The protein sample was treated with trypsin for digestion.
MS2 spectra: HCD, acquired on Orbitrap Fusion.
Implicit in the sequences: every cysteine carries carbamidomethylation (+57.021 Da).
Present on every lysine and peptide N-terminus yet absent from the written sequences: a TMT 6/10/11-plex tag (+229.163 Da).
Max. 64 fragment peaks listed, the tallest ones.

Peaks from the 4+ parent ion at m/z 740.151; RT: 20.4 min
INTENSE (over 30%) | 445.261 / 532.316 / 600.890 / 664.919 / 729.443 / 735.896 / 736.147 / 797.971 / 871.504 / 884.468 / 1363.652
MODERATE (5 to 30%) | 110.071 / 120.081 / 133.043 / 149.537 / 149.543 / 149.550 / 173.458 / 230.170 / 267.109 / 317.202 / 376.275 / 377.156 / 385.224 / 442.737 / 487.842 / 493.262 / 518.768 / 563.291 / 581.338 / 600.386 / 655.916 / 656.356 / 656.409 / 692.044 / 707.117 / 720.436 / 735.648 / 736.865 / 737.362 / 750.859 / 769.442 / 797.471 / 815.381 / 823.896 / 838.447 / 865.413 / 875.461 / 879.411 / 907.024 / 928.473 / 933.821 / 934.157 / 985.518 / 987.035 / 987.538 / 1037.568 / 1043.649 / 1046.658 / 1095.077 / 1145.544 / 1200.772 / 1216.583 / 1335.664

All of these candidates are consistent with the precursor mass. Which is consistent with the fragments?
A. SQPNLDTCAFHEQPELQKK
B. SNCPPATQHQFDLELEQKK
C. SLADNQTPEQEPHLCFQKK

It is A, SQPNLDTCAFHEQPELQKK.

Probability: 99%
Fragment annotation: 376.275 [y1], 487.842 [y4^2+], 1200.772 [y6], 600.890 [y6^2+], 664.919 [y7^2+], 729.443 [y8^2+], 797.971 [y9^2+], 532.316 [y9^3+], 871.504 [y10^2+], 581.338 [y10^3+], 907.024 [y11^2+], 987.035 [y12^2+], 1037.568 [y13^2+], 692.044 [y13^3+], 1095.077 [y14^2+], 838.447 [y17^3+], 317.202 [b1], 445.261 [b2], 656.356 [b4], 769.442 [b5], 884.468 [b6], 985.518 [b7], 1145.544 [b8], 1216.583 [b9], 1363.652 [b10], 750.859 [b11^2+], 815.381 [b12^2+], 879.411 [b13^2+], 655.916 [y7-H2O^2+], 656.409 [y7-NH3^2+], 720.436 [y8-H2O^2+], 1335.664 [a10], 735.648 [p-H2O^4+], 735.896 [p-NH3^4+], 267.109 [int(HE)], 110.071 [imm H], 120.081 [imm F], 133.043 [imm C(cam)], 230.170 [intact tag], 736.147 [p-NH3^4+ isotope], 987.538 [y12^2+ isotope]